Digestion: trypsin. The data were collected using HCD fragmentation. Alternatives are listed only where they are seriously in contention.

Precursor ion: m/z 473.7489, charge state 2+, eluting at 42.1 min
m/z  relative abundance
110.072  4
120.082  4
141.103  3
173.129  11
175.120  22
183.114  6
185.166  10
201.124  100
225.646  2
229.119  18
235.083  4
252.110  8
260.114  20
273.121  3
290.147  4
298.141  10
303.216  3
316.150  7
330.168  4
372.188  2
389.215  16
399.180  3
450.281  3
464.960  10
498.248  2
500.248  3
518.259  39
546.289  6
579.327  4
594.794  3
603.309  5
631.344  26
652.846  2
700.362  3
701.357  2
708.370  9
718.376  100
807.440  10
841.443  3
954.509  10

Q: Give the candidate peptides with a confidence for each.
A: DLSLEVDR
Estimated confidence: 99%

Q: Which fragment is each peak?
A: 175.120 y1, 201.124 a2, 229.119 b2, 273.121 y2-17, 290.147 y2, 298.141 b3-18, 316.150 b3, 330.168 internal SLE, 372.188 y3-17, 389.215 y3, 500.248 y4-18, 518.259 y4, 631.344 y5, 700.362 y6-18, 718.376 y6